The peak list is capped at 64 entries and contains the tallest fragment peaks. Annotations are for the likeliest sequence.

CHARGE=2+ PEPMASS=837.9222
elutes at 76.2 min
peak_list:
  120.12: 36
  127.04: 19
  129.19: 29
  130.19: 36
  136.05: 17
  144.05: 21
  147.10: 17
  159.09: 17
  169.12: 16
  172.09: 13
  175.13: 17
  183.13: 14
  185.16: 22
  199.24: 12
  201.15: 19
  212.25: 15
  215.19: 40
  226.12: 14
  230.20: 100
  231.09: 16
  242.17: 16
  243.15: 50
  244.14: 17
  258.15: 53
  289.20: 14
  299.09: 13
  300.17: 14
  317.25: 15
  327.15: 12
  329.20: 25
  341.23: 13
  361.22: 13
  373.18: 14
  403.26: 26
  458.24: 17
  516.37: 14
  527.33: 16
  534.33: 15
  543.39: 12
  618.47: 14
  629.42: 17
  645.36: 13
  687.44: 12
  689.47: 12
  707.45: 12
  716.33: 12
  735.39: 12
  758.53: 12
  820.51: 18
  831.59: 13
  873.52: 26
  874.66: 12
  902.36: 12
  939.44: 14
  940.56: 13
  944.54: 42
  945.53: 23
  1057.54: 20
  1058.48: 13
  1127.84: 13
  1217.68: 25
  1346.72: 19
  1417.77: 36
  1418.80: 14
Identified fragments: y1+ (147.10) | y3+ (289.20) | y4+ (403.26) | y5+ (516.37) | y6+ (629.42) | y7+ (758.53) | y8+ (873.52) | y9+ (944.54) | y10+ (1057.54) | y11+ (1217.68) | y12+ (1346.72) | y13+ (1417.77) | b2+ (258.15) | b3+ (329.20) | b4+ (458.24) | y1-H2O+ (129.19) | y1-NH3+ (130.19) | y2-NH3+ (201.15) | a2+ (230.20) | y8+ M+1 (874.66) | y9+ M+1 (945.53) | y10+ M+1 (1058.48) | y13+ M+1 (1418.80)
Rank 1: [Carbamidomethyl]-SIAEC[Carbamidomethyl]LADELINAAK (prob. 60%)

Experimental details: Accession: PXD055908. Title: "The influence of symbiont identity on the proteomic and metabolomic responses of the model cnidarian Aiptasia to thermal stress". Taxon: Exaiptasia diaphana. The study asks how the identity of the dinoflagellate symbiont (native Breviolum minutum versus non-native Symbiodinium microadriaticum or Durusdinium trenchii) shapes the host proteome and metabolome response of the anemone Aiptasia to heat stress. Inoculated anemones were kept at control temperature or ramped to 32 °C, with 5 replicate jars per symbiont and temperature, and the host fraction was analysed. Experimental condition: material: host tissue fraction (symbionts removed). Proteins were subjected to digestion with trypsin. Measured on Orbitrap Fusion Lumos (HCD). Fragment tolerance: 0.5 m/z.